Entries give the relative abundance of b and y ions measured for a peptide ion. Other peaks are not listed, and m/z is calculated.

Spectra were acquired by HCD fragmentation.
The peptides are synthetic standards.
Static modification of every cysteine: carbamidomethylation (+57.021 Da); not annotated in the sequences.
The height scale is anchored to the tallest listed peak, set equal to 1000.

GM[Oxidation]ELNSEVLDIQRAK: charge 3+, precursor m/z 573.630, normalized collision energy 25
147.113 14 <y1>
205.064 185 <b2>
218.150 6 <y2>
308.200 16 <y5^2+>
334.107 113 <b3>
365.714 8 <y6^2+>
374.251 9 <y3>
422.256 22 <y7^2+>
447.191 28 <b4>
471.790 21 <y8^2+>
502.310 17 <y4>
536.311 27 <y9^2+>
561.234 3 <b5>
579.828 104 <y10^2+>
615.394 37 <y5>
636.849 322 <y11^2+>
693.391 342 <y12^2+>
730.421 50 <y6>
757.912 1000 <y13^2+>
777.308 5 <b7>
843.505 37 <y7>
876.377 7 <b8>
942.573 13 <y8>
1071.616 3 <y9>
1158.648 3 <y10>
1272.691 2 <y11>

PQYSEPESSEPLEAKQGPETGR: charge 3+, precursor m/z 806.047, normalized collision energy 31
175.119 34 <y1>
226.119 739 <b2>
333.188 88 <y3>
389.182 219 <b3>
436.733 37 <y8^2+>
472.251 60 <y9^2+>
476.214 63 <b4>
536.773 33 <y10^2+>
559.283 76 <y5>
605.257 178 <b5>
616.305 309 <y6>
641.841 306 <y12^2+>
744.363 236 <y7>
749.878 27 <y14^2+>
793.394 137 <y15^2+>
831.352 27 <b7>
857.916 44 <y16^2+>
872.458 123 <y8>
906.442 1000 <y17^2+>
943.496 192 <y9>
970.963 122 <y18^2+>
1014.479 293 <y19^2+>
1072.538 85 <y10>
1096.011 505 <y20^2+>
1134.459 81 <b10>
1160.040 33 <y21^2+>
1185.622 44 <y11>
1282.675 299 <y12>
1498.750 33 <y14>

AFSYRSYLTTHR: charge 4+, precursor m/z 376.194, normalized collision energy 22
156.593 20 <y2^2+>
175.119 99 <y1>
207.116 78 <y3^2+>
219.113 135 <b2>
257.640 150 <y4^2+>
306.145 31 <b3>
312.178 135 <y2>
314.182 58 <y5^2+>
399.544 18 <y9^3+>
413.226 372 <y3>
428.555 1000 <y10^3+>
477.577 338 <y11^3+>
514.273 647 <y4>
517.281 37 <y8^2+>
598.812 183 <y9^2+>
627.357 107 <y5>
642.328 311 <y10^2+>

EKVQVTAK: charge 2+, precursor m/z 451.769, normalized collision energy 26
147.113 169 <y1>
218.150 109 <y2>
319.198 168 <y3>
387.248 131 <y7^2+>
418.266 163 <y4>
546.325 398 <y5>
645.393 1000 <y6>

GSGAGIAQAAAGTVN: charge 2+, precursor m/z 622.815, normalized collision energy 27
133.061 1000 <y1>
145.061 9 <b2>
202.082 28 <b3>
232.129 372 <y2>
273.119 117 <b4>
330.141 77 <b5>
333.177 32 <y3>
390.198 109 <y4>
443.225 249 <b6>
461.235 177 <y5>
514.262 92 <b7>
532.273 119 <y6>
603.310 122 <y7>
642.321 108 <b8>
713.358 111 <b9>
731.368 57 <y8>
784.395 181 <b10>
802.405 96 <y9>
855.432 120 <b11>
912.453 77 <b12>
1013.501 173 <b13>
1112.569 59 <b14>

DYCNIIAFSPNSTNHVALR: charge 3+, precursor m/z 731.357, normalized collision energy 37
175.119 236 <y1>
279.098 275 <b2>
288.203 82 <y2>
359.240 240 <y3>
439.128 251 <b3>
449.249 27 <y8^2+>
458.309 219 <y4>
506.270 86 <y9^2+>
553.171 45 <b4>
554.797 690 <y10^2+>
595.367 215 <y5>
598.313 184 <y11^2+>
666.255 155 <b5>
671.847 45 <y12^2+>
707.365 34 <y13^2+>
709.410 192 <y6>
810.458 200 <y7>
897.490 310 <y8>
1011.533 290 <y9>
1108.586 1000 <y10>
1195.618 386 <y11>
1342.686 174 <y12>
1413.723 166 <y13>

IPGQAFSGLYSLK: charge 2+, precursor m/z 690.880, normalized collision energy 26
147.113 97 <y1>
211.144 102 <b2>
260.197 48 <y2>
268.166 36 <b3>
347.229 61 <y3>
396.224 66 <b4>
467.261 38 <b5>
510.292 29 <y4>
557.301 16 <y10^2+>
585.811 16 <y11^2+>
614.330 34 <b6>
634.338 1000 <y12^2+>
680.398 37 <y6>
758.383 24 <b8>
767.430 66 <y7>
871.467 28 <b9>
914.498 99 <y8>
985.535 94 <y9>
1113.594 20 <y10>
1170.615 101 <y11>
1267.668 26 <y12>